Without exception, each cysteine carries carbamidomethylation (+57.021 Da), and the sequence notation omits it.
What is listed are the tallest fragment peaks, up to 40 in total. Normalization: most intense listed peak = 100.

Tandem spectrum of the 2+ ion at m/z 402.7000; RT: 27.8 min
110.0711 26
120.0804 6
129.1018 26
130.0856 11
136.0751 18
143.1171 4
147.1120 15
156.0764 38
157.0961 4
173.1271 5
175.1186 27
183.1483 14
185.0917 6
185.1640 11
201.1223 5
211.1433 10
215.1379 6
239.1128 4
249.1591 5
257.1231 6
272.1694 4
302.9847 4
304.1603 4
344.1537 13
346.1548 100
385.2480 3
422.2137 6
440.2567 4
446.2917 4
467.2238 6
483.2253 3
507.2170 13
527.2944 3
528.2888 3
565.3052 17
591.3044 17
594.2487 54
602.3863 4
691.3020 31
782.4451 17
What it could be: {"LPSYSTH": "high, 90%"}
Modifications: none
Precursor error: +5.1 ppm
Cleavages seen: 6 of 6
Protein match: Ubiquitin carboxyl-terminal hydrolase 25 (USP25, Q9UHP3)
Location: 1028-1034
Measured neutral mass: 803.385 Da
Interpreted peaks: H immonium = 110.07, Y immonium = 136.08, y1 = 156.08, internal-PS-CO = 157.10, a2 = 183.15, internal-PS = 185.09, b2 = 211.14, y2-H2O = 239.11, y2 = 257.12, y3 = 344.15, y6 2+ = 346.15, y4 = 507.22, y5 = 594.25, y6 = 691.30

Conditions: The origin of the sample is Homo sapiens. MS/MS fragmentation: HCD.